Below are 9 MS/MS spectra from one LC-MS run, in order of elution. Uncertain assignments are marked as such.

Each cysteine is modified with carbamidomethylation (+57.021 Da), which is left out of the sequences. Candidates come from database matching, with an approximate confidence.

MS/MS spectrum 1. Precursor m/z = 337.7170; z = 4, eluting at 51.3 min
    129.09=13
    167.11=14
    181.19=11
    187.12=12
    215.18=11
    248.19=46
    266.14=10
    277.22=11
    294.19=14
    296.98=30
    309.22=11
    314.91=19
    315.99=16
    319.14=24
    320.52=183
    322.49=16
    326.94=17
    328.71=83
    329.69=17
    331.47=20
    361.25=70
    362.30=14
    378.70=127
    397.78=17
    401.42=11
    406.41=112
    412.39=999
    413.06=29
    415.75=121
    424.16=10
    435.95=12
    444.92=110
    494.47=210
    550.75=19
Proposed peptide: ITLRRFTVLTK
Estimated probability: 0.95
PTMs: none; Theoretical neutral mass: 1346.8398 Da; Error: -0.7 ppm; Bond coverage: 6 of 10; Protein match: Elongation factor Ts (tsf, P80700); Residues the ladder does not order: L3-R5, F6-T7, T10-K11
Peak identities: y2 (248.19), y3 (361.25), y9(3+) (378.70), y10(3+) (412.39), b5(2+) (320.52), b7(2+) (444.92), b7(3+) (296.98), b8(2+) (494.47), y10-H2O(3+) (406.41), y3+i (362.30)

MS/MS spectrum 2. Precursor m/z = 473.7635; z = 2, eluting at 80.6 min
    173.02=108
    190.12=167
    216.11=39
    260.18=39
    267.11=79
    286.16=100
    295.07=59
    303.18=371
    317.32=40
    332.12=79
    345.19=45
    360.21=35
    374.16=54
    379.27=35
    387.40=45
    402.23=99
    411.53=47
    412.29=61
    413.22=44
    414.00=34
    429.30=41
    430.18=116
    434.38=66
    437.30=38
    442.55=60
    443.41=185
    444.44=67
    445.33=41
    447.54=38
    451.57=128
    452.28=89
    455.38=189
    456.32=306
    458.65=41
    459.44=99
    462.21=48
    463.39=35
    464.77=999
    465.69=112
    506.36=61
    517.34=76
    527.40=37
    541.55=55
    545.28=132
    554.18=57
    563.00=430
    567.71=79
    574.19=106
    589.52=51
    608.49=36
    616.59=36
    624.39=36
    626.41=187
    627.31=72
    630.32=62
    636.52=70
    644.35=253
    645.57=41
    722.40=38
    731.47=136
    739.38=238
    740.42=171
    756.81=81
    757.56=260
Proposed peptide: no reliable match

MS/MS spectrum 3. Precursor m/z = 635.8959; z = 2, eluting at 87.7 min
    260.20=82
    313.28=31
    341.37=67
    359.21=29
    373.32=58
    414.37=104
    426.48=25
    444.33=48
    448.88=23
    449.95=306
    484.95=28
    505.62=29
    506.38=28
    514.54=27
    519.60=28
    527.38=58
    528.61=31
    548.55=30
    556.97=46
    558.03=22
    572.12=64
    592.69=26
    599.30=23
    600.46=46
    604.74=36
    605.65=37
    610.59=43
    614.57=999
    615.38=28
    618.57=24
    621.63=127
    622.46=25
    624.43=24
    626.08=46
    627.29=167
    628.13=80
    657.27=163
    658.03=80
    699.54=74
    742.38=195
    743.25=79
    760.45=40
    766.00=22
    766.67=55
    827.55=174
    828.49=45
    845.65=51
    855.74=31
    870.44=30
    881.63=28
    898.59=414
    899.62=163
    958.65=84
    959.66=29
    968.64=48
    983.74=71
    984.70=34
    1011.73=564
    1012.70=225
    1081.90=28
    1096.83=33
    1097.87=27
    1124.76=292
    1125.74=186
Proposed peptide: MKLALNQVIIK
Estimated probability: 0.55
Peak identities: y5 (600.46), y7 (827.55), y7(2+) (414.37), y8 (898.59), y9 (1011.73), b4 (444.33), b10 (1124.76), b2 or y2 (260.20), y8(2+) or b8(2+) (449.95), parent-H2O(2+) (627.29), y7+i (828.49), y8+i (899.62), y9+i (1012.70), b10+i (1125.74)

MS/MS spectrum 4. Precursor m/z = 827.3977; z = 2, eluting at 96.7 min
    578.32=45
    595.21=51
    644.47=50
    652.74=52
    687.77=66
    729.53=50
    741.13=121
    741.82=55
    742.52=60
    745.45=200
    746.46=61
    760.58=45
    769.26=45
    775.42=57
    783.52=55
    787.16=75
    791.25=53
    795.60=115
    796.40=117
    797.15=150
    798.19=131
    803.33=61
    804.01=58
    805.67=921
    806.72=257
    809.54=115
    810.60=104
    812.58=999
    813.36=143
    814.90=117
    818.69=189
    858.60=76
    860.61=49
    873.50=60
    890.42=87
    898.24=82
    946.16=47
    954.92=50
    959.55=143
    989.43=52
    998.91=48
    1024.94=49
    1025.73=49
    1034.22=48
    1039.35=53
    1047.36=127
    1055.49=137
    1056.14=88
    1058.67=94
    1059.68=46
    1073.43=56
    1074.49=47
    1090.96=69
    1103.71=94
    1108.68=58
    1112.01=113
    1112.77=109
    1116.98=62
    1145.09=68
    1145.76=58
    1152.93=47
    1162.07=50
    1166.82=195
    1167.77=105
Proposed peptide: not identified

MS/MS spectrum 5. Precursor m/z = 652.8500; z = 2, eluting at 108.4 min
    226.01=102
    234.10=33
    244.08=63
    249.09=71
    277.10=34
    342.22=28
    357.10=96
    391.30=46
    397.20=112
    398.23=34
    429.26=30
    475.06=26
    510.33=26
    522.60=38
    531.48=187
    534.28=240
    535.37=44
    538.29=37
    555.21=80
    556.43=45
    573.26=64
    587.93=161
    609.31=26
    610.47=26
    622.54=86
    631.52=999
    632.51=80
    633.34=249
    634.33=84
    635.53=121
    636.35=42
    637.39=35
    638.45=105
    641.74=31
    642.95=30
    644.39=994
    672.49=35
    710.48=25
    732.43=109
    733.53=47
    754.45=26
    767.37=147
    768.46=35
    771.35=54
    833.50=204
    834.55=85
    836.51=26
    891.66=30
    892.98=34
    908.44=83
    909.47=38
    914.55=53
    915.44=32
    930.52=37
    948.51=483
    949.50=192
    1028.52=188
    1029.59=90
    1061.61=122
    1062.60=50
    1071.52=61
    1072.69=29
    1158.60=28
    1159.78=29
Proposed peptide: not identified

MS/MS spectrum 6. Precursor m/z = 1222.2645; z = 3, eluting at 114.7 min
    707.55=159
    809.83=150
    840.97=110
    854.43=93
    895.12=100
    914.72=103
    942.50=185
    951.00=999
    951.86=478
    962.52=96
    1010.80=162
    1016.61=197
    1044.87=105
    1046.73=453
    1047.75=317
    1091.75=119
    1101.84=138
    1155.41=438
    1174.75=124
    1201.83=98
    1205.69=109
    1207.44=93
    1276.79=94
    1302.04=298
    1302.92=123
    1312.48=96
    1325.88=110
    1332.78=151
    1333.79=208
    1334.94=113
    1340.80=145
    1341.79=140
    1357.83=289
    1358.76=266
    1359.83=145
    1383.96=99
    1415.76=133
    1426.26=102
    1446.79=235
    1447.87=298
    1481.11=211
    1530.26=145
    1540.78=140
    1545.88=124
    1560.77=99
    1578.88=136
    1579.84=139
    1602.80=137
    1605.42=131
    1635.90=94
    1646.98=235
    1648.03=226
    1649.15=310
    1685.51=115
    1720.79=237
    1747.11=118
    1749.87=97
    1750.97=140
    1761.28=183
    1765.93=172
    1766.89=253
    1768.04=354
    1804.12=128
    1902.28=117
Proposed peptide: none found

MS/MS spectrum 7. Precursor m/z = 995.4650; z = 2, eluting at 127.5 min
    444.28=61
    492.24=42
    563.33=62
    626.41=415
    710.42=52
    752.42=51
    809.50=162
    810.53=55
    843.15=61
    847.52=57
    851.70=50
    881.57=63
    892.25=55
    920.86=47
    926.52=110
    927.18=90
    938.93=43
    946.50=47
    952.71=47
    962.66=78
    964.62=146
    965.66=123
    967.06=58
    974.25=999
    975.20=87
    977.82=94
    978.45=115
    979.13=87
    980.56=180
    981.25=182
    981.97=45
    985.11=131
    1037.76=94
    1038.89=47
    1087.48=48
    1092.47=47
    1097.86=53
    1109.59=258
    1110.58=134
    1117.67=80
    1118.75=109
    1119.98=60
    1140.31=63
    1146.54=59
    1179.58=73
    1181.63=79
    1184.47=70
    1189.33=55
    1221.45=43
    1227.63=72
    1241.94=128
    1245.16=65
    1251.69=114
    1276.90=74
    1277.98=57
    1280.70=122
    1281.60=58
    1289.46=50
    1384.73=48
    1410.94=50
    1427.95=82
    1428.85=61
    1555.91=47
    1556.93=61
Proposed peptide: no peptide assigned

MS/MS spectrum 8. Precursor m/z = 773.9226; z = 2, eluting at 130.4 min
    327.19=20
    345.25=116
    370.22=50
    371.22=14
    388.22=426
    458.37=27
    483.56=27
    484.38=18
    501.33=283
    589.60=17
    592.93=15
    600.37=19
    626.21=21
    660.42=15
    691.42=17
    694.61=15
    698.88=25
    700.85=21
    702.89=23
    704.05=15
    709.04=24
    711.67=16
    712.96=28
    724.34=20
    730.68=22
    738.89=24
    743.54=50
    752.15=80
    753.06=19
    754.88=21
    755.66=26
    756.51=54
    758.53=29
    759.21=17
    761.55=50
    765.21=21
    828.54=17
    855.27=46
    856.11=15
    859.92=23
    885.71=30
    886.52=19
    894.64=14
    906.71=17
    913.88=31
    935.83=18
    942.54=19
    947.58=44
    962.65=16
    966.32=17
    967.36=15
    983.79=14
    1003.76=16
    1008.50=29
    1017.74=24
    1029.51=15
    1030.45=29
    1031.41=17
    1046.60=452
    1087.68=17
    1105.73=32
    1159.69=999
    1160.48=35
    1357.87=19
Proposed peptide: unidentified

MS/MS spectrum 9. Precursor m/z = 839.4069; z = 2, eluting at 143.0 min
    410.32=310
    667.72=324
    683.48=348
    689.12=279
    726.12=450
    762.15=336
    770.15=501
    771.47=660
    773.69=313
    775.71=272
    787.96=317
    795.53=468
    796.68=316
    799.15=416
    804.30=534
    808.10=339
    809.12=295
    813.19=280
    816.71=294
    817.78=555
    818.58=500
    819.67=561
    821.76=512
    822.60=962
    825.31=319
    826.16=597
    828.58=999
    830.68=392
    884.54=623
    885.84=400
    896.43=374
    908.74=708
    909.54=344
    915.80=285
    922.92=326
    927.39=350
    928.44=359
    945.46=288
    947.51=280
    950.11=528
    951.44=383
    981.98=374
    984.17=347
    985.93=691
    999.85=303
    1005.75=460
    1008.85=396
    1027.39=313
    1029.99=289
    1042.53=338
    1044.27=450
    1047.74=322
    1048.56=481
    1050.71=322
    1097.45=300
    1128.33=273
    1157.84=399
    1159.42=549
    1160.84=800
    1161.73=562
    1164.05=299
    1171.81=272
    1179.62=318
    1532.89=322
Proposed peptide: no confident match

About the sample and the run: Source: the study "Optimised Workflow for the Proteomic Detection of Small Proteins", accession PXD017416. The sample derives from Bacillus subtilis subsp. subtilis str. 168. Sample details: strain: 168 trp+; material: cells; extract: Lys-C digest; method: LTQ Orbitrap Elite, CID. Fragmentation: CID. Expect fragment mass errors of up to 0.5 m/z.